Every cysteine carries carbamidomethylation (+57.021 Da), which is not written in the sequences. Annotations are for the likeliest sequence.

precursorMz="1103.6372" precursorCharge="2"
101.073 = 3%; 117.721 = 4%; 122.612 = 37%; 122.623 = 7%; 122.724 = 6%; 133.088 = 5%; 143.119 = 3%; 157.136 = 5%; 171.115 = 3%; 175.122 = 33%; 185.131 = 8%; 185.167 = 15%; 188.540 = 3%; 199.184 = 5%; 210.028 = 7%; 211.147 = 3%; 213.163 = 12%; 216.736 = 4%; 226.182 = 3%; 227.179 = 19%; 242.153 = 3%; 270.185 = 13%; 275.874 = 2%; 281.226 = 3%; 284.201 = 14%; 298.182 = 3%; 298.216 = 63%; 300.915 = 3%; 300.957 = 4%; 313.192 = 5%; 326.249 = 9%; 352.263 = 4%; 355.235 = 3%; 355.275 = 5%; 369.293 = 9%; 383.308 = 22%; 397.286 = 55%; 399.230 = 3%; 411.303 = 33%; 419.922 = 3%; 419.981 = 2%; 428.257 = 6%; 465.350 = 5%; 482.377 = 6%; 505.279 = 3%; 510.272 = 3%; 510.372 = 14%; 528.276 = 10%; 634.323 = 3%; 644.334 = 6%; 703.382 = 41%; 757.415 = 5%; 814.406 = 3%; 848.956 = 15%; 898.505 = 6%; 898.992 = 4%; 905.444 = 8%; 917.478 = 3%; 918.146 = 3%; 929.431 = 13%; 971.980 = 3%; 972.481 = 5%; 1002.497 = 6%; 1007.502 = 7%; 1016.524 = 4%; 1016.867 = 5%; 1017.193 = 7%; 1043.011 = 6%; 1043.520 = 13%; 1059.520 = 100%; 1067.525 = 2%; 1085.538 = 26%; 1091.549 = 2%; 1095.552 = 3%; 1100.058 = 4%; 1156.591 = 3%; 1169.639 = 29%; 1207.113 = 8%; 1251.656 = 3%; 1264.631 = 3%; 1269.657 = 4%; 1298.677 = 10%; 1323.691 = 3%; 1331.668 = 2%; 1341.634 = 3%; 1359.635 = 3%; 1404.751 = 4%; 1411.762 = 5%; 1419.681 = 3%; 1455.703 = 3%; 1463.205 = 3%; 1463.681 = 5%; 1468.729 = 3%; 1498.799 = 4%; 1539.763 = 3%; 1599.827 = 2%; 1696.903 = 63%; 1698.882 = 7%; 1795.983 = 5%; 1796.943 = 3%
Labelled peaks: 428.257: y4+, 644.334: y6+ +SE, 757.415: y7+ +L, 1169.639: y11+, 1298.677: y12+ +E, 1411.762: y13+ +L, 1498.799: y14+ +S, 1696.903: y16+ +PT, 848.956: y16++, 1795.983: y17+ +V, 227.179: b2+ +IL, 298.216: b3+ +A, 411.303: b4+ +I, 510.372: b5+ +V, 313.192: y3-H2O+, 528.276: y10-NH3++, 199.184: a2+, 383.308: a4+, 482.377: a5+, 284.201: int. AIV, 298.182: int. VPT, 397.286: int. LAIV, 399.230: int. PTSL
First choice: ILAIVPTSLEPAMILSEPSPK, 0.99
Formula: C101H172N22O30S | Mass error: +12.1 ppm | Order taken from the database: P6-T7, P11-I14, S16-E17, P18-K21

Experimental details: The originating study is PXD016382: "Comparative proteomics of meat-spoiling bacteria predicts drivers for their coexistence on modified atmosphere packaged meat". Sample details: material: bacterial cells; medium: meat simulation medium; time: exponential growth phase. Proteins were digested with trypsin. Acquisition: HCD on Q Exactive HF-X.